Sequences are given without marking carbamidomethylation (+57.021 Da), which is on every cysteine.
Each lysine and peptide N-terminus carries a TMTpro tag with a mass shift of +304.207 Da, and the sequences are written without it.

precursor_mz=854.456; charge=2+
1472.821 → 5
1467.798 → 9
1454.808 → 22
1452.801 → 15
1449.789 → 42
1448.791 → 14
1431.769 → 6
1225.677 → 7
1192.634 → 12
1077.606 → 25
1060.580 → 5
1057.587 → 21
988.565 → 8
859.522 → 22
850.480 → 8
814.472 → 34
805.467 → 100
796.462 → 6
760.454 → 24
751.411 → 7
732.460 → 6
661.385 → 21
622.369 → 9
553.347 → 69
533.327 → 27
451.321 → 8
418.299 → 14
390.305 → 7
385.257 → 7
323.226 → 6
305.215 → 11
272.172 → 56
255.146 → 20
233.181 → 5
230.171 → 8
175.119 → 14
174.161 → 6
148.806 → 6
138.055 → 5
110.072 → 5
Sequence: LDQVVES[Phospho]PAIPR - 0.99
Elemental formula: C66[13C]7H124N17[15N]2O25P
Monoisotopic mass: 1706.8929 Da
Intensity explained: 70%
Bonds covered: 10 of 11
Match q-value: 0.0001
Precursor neutral mass: 1706.897 Da
Order taken from the database: P8-A9
Assigned peaks:
y1	175.12
y2	272.17
y3	385.26
y5	553.35
b1	418.30
b2	533.33
b3	661.39
b4	760.45
b5	859.52
b6	988.57
y2-NH3	255.15
y6-H3PO4	622.37
y7-H3PO4	751.41
y8-H3PO4	850.48
y10-H3PO4	1077.61
y11-H3PO4	1192.63
b7-H3PO4	1057.59
b9-H3PO4	1225.68
a1	390.31
a4	732.46
precursor-H3PO4²⁺	805.47
whole tag	305.22

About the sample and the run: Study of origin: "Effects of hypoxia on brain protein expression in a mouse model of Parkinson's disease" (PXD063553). The analysed material came from Mus musculus. Conditions of this sample: strain: C57BL/6J; material: substantia nigra; extract: phosphopeptide enrichment (Fe-NTA); method: TMTpro multiplex, Orbitrap LC-MS/MS; mixed conditions: alpha-synuclein monomer or preformed fibril injection, normoxia (21% oxygen) or hypoxia (11% oxygen). Digestion of the proteins employed trypsin. Note that fragmentation was by HCD.